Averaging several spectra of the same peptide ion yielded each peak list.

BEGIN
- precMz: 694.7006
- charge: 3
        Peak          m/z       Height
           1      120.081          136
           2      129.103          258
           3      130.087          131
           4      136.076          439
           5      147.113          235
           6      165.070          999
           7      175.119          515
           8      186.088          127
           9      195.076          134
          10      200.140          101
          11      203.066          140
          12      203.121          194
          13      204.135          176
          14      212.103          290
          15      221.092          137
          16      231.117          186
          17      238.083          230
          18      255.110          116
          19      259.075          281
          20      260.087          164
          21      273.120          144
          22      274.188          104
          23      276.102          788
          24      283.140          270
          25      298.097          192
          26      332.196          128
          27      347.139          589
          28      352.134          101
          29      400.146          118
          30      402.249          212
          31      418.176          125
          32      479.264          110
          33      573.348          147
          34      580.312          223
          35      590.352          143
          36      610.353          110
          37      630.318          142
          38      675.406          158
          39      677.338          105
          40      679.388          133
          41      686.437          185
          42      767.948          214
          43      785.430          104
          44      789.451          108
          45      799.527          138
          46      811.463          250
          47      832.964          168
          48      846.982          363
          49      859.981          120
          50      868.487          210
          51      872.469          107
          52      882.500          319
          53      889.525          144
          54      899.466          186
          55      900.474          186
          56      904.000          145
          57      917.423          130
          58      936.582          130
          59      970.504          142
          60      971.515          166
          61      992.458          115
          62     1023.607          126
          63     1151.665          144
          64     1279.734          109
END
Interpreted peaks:
175.119,y1 +R
274.188,y2 +V
402.249,y3 +Q
573.348,y4 +K[Carbamyl]
686.437,y5 +L
799.527,y6 +L
936.582,y7 +H
1023.607,y8 +S
1151.665,y9 +Q
1279.734,y10 +Q
789.451,y13 2+ +GQL
832.964,y14 2+ +S
868.487,y15 2+ +A
904.000,y16 2+ +A
276.102,b2 +M[Oxidation]Q
347.139,b3 +A
418.176,b4 +A
859.981,y15-NH3 2+
212.103,b2-CH4SO
259.075,b2-NH3
283.140,b3-CH4SO
255.110,internal-SGQ-H2O
273.120,internal-SGQ
Proposed peptides: {"M[Oxidation]QAASGQLQQSHLLK[Carbamyl]QVR": "confident, 99%"}
PTMs: oxidation on M1 and carbamylation on K15
Formula: C86H148N30O28S
Monoisotopic mass: 2081.0800 Da
Matched intensity: 40%
Backbone bonds with an ion: 14 of 17
Protein match: Large ribosomal subunit protein uL29 (rpmC, P0A7M6)
Position in protein: 30-47
Order taken from the database: M1-Q2, G6-L8

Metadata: The material is from Escherichia coli. The experiment used HCD for fragmentation.